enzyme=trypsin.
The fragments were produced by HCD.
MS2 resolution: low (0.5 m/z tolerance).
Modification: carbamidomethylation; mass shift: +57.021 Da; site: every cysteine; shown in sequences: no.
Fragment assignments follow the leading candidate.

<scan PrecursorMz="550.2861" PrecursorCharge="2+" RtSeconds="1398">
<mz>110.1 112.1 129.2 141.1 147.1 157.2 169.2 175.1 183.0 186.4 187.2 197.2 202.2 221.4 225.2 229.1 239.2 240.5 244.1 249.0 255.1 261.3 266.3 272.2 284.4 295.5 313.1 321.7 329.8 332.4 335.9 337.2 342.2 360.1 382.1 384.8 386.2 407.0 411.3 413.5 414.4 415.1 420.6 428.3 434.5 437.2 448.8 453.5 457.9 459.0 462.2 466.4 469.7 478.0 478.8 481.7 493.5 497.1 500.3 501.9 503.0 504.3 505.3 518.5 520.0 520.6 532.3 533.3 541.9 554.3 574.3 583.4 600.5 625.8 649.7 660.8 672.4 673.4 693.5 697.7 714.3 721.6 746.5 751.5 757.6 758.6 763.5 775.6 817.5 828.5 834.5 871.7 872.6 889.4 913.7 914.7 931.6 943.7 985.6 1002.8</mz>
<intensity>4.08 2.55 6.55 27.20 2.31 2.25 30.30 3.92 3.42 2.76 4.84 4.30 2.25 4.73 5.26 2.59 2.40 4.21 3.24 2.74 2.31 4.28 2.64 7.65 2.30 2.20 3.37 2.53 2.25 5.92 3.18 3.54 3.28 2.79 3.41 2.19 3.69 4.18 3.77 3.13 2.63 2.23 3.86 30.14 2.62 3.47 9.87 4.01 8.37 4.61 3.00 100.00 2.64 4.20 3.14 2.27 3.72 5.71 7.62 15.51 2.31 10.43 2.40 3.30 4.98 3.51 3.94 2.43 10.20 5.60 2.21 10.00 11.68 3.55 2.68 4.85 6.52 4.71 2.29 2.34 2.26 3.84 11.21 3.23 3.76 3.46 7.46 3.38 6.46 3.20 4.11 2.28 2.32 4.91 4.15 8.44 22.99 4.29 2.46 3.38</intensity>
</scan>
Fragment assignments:
466.4 y(8) 2+
169.2 b(2)
428.3 y(3)
141.1 a(2)
931.6 y(8)
501.9 y(9) 2+
600.5 y(5)
746.5 y(6)-NH3
583.4 y(5)-NH3
272.2 y(2)
500.3 b(5)
763.5 y(6)
672.4 b(7)
817.5 y(7)-NH3
834.5 y(7)
411.3 y(3)-NH3
337.2 b(4)
828.5 b(8)
266.3 b(3)
985.6 y(9)-NH3
157.2 y(1)-H2O
Suggested sequence: PAPAYGDRPR (confidence 0.99)
PTMs: none | Molecular formula: C48H74N16O14 | Calculated monoisotopic mass: 1098.5570 Da | Share of listed intensity explained: 51% | Bonds covered: 7 of 9 | From protein: Cold shock protein, CSD family (DR_0907, Q9RVW4) | Location: 119-128 | Protein's organism: Deinococcus radiodurans | Specificity: one end was not made by the enzyme | Stretches of unproven order: G6-D7, P9-R10